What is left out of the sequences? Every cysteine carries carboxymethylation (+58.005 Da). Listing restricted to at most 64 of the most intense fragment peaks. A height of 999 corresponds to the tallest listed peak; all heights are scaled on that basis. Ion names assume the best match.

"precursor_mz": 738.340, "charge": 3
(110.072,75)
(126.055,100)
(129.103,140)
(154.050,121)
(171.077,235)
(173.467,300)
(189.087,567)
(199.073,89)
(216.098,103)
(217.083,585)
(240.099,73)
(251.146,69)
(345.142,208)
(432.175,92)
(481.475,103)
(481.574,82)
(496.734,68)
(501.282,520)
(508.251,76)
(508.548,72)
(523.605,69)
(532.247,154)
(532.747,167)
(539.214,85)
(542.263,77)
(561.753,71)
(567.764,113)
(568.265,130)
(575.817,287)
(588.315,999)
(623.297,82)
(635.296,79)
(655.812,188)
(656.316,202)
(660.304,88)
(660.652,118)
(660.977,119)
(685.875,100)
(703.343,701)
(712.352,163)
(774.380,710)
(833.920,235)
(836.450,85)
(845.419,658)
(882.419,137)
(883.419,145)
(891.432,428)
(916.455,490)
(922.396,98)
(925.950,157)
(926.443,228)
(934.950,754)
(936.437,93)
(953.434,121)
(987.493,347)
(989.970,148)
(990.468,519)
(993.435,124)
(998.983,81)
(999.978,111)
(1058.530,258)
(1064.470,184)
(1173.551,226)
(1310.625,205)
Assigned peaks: 501.282 = y5, 251.146 = y5²⁺, 588.315 = y6 +S, 703.343 = y7 +D, 774.380 = y8 +A, 845.419 = y9 +A, 916.455 = y10 +A, 987.493 = y11 +A, 1058.530 = y12 +A, 1173.551 = y13 +D, 1310.625 = y14 +H, 655.812 = y14²⁺, 712.352 = y15²⁺ +L, 833.920 = y18²⁺ +GSV, 891.432 = y19²⁺ +N(+0.98), 934.950 = y20²⁺ +S, 998.983 = y21²⁺ +Q, 217.083 = b2 +SE, 345.142 = b3 +Q, 432.175 = b4 +S, 882.419 = y19-H2O²⁺, 925.950 = y20-H2O²⁺, 989.970 = y21-H2O²⁺, 990.468 = y21-NH3²⁺, 199.073 = b2-H2O, 189.087 = a2, 216.098 = int(QS), 110.072 = imm H, 656.316 = y14²⁺ M+1
Potential peptides:
* SEQSN(+0.98)GSVLHDAAAAADSPAGTR 0.99
Mods: deamidation on N5
Formula: C88H141N29O38
Calculated monoisotopic mass: 2211.9992 Da
Intensity explained: 70%
Backbone bonds with an ion: 15 of 22
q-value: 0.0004
Protein match: Junctophilin-1 (JPH1, Q9HDC5)
Location: 168-190
Precursor neutral mass: 2211.998 Da
Order taken from the database: S1-E2, G6-V8, P19-R23

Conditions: The sample was prepared from Homo sapiens. Doxycycline-induced BirA-Rho GTPase, 50 uM biotin 16 h, RIPA lysis, streptavidin pulldown, gel stacking band, trypsin digestion, nanoLC 3 h gradient, Orbitrap Fusion HCD, Mascot search. Conditions of this sample: material: immortalized podocytes, streptavidin pulldown; treatment: BioID bait Rac1; genotype: wild type. The proteins were cleaved with trypsin. Recorded on Orbitrap Fusion.